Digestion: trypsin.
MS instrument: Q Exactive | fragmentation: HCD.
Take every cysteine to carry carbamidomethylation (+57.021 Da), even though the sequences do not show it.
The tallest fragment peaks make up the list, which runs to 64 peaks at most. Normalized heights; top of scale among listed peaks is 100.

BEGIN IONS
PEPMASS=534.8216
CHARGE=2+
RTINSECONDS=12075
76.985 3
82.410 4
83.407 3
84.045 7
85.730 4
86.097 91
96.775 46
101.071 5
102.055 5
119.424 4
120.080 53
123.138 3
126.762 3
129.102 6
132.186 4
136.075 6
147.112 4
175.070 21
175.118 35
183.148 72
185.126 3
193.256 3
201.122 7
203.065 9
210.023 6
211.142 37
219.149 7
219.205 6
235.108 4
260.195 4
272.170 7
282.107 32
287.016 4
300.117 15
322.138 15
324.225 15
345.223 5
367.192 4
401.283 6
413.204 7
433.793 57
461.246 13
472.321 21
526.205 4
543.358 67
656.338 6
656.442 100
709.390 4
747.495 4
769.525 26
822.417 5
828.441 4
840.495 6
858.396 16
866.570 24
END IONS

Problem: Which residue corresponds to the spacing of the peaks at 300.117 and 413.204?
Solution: The difference is 113.087, which corresponds to leucine or isoleucine (L/I), residue mass 113.084.

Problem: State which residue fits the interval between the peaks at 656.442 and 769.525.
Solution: Delta = 113.083; match: leucine or isoleucine (L/I) (residue mass 113.084).

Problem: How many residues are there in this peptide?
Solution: Number of residues: 10.

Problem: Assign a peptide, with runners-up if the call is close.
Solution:
1. DSPIIAALIR, probability 0.99

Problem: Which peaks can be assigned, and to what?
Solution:
Imm-L/I	86.097
a2	175.070
y1	175.118
internal PI-CO	183.148
internal IA	185.126
b2	203.065
internal PI	211.142
b3-H2O	282.107
b3	300.117
internal PII	324.225
y3	401.283
b4	413.204
y8 2+	433.793
y4	472.321
y5	543.358
y6	656.442
y7	769.525
y8	866.570

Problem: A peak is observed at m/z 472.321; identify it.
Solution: Assignment for m/z 472.321: y4, i.e. the last 4 residues (ALIR), charge 1+.

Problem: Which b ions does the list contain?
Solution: b2, b3 and b4.